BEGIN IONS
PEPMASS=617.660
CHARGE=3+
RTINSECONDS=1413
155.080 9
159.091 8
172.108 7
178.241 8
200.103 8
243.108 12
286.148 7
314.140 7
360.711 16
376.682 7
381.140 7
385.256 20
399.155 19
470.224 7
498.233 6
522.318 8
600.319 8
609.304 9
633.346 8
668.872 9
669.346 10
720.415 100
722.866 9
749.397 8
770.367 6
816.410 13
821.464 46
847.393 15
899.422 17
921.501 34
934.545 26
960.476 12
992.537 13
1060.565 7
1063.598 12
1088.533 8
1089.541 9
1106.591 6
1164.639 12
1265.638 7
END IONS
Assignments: 385.256 [y_3 +PIR], 522.318 [y_4 +H], 720.415 [y_6 +PT], 360.711 [y_6^2+], 821.464 [y_7 +T], 934.545 [y_8 +L], 1063.598 [y_9 +E], 1164.639 [y_10 +T], 633.346 [y_11^2+ +T], 668.872 [y_12^2+ +A], 200.103 [b_2 +QA], 399.155 [b_4-17], 770.367 [b_8-18], 899.422 [b_9-18], 172.108 [a_2]
Candidates, best first:
1) QATDVATTELTPTHPIR | 99%
Molecular formula: C79H131N23O28
Theoretical neutral mass: 1849.9534 Da
Intensity explained: 56%
Bonds covered: 10 of 16
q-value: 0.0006
Precursor neutral mass: 1849.958 Da
Order not fixed by the main ion series: Q1-A2, T3-V5, P12-T13, P15-R17

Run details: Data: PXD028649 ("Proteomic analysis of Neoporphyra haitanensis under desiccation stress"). Taxon: Pyropia haitanensis. Sample details: material: thalli; treatment: hydrated (control). Digested with trypsin. Fragmentation was carried out by HCD, with Orbitrap Fusion Lumos as the instrument.